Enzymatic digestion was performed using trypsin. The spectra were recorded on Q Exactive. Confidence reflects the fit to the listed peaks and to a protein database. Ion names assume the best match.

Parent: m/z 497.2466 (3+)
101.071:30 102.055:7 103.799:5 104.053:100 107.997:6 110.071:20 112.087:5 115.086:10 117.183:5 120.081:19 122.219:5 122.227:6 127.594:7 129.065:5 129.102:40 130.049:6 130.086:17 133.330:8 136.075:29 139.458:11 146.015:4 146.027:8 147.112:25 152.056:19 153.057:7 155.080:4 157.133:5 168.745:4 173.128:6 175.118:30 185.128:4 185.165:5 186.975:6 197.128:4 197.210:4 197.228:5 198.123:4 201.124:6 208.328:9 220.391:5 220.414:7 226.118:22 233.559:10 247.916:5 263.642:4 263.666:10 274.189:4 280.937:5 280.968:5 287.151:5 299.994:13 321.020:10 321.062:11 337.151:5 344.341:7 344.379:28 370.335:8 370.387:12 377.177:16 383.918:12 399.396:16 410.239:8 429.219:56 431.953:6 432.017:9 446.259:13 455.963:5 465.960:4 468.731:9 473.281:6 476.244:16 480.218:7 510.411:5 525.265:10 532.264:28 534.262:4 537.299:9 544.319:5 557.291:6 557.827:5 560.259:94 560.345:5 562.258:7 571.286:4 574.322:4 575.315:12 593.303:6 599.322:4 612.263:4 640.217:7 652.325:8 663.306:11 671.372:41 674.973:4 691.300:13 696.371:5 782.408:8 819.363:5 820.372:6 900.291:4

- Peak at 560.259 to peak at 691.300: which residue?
  It works out to 131.041, which fits methionine (M) (residue mass 131.040).

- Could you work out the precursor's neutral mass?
  Taking the proton mass 1.00728 off the m/z and then multiplying by 3 gives 1488.718 Da.

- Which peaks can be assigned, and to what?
  immonium M (104.05), b5 (560.26), b4 (429.22), y6 (671.37), y1-H2O (129.10), immonium Q (101.07), a5 (532.26), y1 (147.11), y1-NH3 (130.09), b6 (691.30), y4 (446.26), b12-H2O(2+) (663.31), int PQLAD (525.27), int PQLA (410.24), y7-NH3 (782.41), y5-NH3 (557.29), immonium R-NH3 (112.09), b7 (819.36), b6-H2O(2+) (337.15), y5 (574.32)

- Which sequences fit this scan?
  RTGNMMQPQLADK, probability 99%

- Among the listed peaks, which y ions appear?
  y1, y4, y5 and y6.

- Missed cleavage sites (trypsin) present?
  1: after R1.

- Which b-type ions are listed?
  b4, b5, b6 and b7.

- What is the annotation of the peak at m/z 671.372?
  The signal at m/z 671.372 corresponds to y6, namely the last 6 residues (PQLADK), charge 1+.